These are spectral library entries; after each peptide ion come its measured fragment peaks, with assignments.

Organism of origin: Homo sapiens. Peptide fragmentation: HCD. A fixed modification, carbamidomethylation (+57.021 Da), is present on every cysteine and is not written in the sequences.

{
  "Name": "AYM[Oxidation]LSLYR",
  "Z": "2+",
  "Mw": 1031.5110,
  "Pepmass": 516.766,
  "mz_array": [651.39,207.11,136.08,538.30,734.43,798.42,175.12,235.11,676.39,367.72,382.15,484.77,451.27,233.13,129.10,675.38,230.08,789.47,338.18,242.15,449.25,311.11,661.37,120.08,321.16,707.41,575.34,662.38,318.15,481.25,399.72,920.47,261.13,147.11,574.34,297.12,247.11,200.10,301.14,717.40],
  "intensity_array": [100,83,75,71,69,62,22,22,18,17,16,15,15,13,13,12,12,12,10,9,9,9,7,7,7,7,7,6,6,6,6,5,5,5,5,5,4,4,4,4],
  "assignment": ["y5","a2","Imm-Y","y4","y6-CH4SO","y6","y1","b2","","y6-CH4SO^2","b3","precursor-CH4SO^2","y3","int M[Oxidation]L-CO","","","","","y2","","y7-CH4SO^2","int YM[Oxidation]","","","y2-NH3","","","","b3-CH4SO","y7^2","y6^2","","int M[Oxidation]L","","","","","","",""]
}
ID confidence: firm

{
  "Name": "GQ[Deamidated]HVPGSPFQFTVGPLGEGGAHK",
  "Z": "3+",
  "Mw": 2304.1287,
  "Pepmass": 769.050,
  "mz_array": [922.47,324.13,423.20,865.45,110.07,120.08,1021.54,655.31,941.98,662.37,1122.59,433.23,461.74,129.10,373.19,185.17,327.20,518.75,664.31,395.20,633.80,381.18,101.07,1036.49,1269.66,717.39,759.93,147.11,375.20,213.16,155.08,306.12,968.55,469.26,261.16,967.53,284.17,908.42,933.47,614.29],
  "intensity_array": [100,84,52,50,43,41,31,30,28,23,22,22,22,21,20,20,20,19,18,17,17,17,17,15,15,13,13,13,13,13,12,12,12,12,12,11,11,11,11,10],
  "assignment": ["y10","b3","b4","y9","Imm-H","Imm-F","y11","y7","y19^2","","y12","y9^2","y10^2","y1-H2O","int PFQ","","","b10^2","b7","y4-NH3","b12-H2O^2","b8^2","Imm-Q","b10","y13","","","y1","","","int PG","b3-H2O","","y5","","","y2","b9","","int PGSPFQ"]
}
ID confidence: firm